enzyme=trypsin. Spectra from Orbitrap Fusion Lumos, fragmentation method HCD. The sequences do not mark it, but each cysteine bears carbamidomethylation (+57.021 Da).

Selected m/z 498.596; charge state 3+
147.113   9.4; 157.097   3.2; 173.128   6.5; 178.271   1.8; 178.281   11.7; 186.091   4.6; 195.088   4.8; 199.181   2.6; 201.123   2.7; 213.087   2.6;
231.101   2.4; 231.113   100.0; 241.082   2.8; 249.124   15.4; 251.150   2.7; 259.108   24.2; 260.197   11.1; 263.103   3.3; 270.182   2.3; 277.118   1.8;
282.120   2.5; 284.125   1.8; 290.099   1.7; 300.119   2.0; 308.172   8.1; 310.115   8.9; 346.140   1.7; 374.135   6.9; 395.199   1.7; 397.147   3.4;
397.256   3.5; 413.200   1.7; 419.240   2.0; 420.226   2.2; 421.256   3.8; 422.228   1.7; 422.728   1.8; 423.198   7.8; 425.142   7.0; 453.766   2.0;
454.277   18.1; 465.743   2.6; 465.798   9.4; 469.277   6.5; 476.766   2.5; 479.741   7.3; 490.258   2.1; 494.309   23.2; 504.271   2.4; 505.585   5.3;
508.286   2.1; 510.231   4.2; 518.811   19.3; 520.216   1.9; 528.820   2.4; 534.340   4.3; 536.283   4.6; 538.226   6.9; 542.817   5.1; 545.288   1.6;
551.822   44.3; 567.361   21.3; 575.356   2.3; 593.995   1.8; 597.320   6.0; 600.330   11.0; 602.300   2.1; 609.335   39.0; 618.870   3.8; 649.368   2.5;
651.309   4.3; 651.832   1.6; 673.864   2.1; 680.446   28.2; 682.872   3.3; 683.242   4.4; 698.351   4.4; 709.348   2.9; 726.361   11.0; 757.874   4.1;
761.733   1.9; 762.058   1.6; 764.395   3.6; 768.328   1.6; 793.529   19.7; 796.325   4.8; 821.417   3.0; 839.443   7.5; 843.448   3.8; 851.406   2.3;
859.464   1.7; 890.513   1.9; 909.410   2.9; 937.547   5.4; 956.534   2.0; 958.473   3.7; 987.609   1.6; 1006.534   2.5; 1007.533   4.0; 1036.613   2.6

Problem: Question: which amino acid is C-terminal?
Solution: K = lysine.

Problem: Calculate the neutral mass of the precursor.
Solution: Taking the proton mass 1.00728 off the m/z and then multiplying by 3 gives 1492.766 Da.

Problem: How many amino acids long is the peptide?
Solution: The peptide has 13 residues.

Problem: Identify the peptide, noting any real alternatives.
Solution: EFDN(deam)GHLLLGHLK
ID confidence: confident

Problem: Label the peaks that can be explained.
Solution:
- y1, 147.113
- internal-GH, 195.088
- a2, 249.124
- internal-HL, 251.150
- b2-H2O, 259.108
- y2, 260.197
- internal-FD, 263.103
- b2, 277.118
- internal-GHL, 308.172
- internal-N(deam)GH, 310.115
- b3-H2O, 374.135
- y3, 397.256
- internal-GHLL, 421.256
- internal-N(deam)GHL, 423.198
- internal-DN(deam)GH, 425.142
- y4, 454.277
- y8²⁺, 465.798
- y9²⁺, 494.309
- y10²⁺, 551.822
- y5, 567.361
- y11-H2O²⁺, 600.330
- y11²⁺, 609.335
- y12-H2O²⁺, 673.864
- y6, 680.446
- y12²⁺, 682.872
- b6-H2O, 683.242
- y7, 793.529
- b7-H2O, 796.325
- b8-H2O, 909.410
- y9, 987.609

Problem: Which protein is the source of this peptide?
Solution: E3 SUMO-protein ligase ZNF451 (ZNF451, Q9Y4E5, Homo sapiens), residues 179 to 191; the same sequence is also encoded elsewhere (other genes: 2).